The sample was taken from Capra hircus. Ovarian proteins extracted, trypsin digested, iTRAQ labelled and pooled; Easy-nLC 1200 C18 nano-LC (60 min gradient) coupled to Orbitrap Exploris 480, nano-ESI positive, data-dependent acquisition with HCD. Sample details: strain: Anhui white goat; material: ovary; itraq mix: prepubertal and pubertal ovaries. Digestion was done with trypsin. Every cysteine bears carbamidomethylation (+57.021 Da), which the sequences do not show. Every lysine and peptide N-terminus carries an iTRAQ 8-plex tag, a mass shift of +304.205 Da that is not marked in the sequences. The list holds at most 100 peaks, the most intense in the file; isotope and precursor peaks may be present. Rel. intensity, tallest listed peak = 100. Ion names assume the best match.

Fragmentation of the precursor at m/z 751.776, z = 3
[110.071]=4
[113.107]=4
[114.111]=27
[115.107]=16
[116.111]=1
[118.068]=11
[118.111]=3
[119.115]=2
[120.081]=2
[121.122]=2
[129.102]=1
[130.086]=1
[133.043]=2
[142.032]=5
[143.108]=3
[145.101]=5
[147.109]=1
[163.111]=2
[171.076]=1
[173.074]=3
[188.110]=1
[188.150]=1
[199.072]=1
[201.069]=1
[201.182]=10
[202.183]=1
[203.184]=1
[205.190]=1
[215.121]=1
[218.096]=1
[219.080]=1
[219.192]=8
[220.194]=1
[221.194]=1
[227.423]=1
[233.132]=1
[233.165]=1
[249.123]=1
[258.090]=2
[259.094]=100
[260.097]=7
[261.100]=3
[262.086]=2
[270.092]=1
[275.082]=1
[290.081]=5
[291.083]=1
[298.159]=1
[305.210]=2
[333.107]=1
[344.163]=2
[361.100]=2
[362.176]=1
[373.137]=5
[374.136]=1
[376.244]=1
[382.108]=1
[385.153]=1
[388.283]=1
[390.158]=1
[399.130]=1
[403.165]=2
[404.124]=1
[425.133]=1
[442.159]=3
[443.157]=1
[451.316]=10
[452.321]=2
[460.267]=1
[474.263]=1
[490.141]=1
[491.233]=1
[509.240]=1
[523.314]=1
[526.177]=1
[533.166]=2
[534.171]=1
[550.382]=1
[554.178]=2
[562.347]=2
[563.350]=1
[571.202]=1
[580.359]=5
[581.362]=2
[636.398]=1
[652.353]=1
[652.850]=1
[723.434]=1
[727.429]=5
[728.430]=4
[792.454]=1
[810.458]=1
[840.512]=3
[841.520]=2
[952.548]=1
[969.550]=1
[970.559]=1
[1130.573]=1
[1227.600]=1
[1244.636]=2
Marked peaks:
- 114.111: reporter
- 115.107: reporter
- 451.316: y1
- 113.107: reporter
- 110.071: immonium H
- 118.111: reporter
- 119.115: reporter
- 452.321: y1 13C
- 305.210: intact tag
- 121.122: reporter
- 810.458: b5
- 792.454: b5-H2O
- 652.353: b9++
- 116.111: reporter
- 474.263: b6++
- 523.314: b2
- 550.382: y2
- 636.398: b3
- 376.244: b1
- 723.434: b4
- 652.850: b9++ 13C
Candidate peptides:
  AFLSSHLQDLSTVVK, probability 0.60
  ELALSDLRRIMAEK, probability 0.10
Observed mass: 2252.306 Da